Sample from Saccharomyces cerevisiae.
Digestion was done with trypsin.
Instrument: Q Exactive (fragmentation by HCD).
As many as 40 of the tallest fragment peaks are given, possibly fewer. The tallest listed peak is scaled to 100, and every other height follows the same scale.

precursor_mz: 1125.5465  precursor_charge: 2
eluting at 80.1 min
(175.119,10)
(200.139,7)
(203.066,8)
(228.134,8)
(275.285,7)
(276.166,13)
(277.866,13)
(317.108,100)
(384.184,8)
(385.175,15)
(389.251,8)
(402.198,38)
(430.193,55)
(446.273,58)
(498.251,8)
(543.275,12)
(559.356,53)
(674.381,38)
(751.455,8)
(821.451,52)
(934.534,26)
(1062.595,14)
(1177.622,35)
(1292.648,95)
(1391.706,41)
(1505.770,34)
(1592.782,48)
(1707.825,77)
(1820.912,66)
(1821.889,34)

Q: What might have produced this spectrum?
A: SDNILDSNVDDQLFDLGLTR
How sure: confident, 99%

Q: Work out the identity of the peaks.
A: 175.119 -> y(1), 200.139 -> internal-NI-CO, 203.066 -> b(2), 228.134 -> internal-NI, 276.166 -> y(2), 317.108 -> b(3), 389.251 -> y(3), 402.198 -> a(4), 430.193 -> b(4), 446.273 -> y(4), 543.275 -> b(5), 559.356 -> y(5), 674.381 -> y(6), 821.451 -> y(7), 934.534 -> y(8), 1062.595 -> y(9), 1177.622 -> y(10), 1292.648 -> y(11), 1391.706 -> y(12), 1505.770 -> y(13), 1592.782 -> y(14), 1707.825 -> y(15), 1820.912 -> y(16)